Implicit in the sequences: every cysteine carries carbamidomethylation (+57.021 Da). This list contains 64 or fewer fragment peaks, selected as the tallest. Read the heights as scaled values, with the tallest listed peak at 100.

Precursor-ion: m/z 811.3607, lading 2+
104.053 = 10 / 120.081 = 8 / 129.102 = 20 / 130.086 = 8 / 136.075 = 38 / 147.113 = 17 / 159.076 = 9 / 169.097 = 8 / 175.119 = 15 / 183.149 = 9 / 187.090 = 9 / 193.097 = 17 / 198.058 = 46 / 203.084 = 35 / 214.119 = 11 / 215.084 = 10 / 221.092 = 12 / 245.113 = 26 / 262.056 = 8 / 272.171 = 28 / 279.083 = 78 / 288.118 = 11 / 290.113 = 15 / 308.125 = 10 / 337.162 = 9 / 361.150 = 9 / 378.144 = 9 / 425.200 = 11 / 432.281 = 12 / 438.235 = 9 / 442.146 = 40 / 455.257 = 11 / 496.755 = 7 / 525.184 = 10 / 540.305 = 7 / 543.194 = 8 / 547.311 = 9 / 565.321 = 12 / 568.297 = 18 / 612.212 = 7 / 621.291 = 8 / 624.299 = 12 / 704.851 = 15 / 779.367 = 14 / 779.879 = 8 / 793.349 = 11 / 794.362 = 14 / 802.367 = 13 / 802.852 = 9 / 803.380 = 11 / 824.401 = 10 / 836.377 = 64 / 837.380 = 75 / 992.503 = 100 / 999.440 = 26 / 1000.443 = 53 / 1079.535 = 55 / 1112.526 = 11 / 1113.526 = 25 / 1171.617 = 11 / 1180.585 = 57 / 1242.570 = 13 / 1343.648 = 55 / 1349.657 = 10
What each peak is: y1 (147.113), y4 (432.281), y5 (547.311), y9 (992.503), y9 2+ (496.755), y10 (1079.535), y11 (1180.585), y12 (1343.648), b2 (279.083), b3 (442.146), b4 (543.194), y1-H2O (129.102), y1-NH3 (130.086), b2-CH4SO (215.084), b4-H2O (525.184), b5-H2O (612.212), prec-CH4SO 2+ (779.367), prec-H2O 2+ (802.367), prec-NH3 2+ (802.852), internal-PA (169.097), internal-DAT (288.118), immonium M (104.053), immonium Y (136.075)
ID: MM[+15.9949]YTSPANYDATLK (confidence 80%) or M[+15.9949]MYTSPANYDATLK (confidence 20%)
Measured neutral mass: 1620.707 Da
Further peaks fit a co-eluting peptide: GYSAELYPDGEAGYK, 2+, precursor 810.36. Ions: b2 (221.092), b3 (308.125), y4 (438.235), b6 (621.291), y6 (624.299), y8 (836.377), y9 (999.440), y10 (1112.526)

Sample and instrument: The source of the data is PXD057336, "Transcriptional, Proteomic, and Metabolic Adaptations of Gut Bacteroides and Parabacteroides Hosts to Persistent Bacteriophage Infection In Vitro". Digested with trypsin. Setup: Orbitrap Exploris 480, HCD.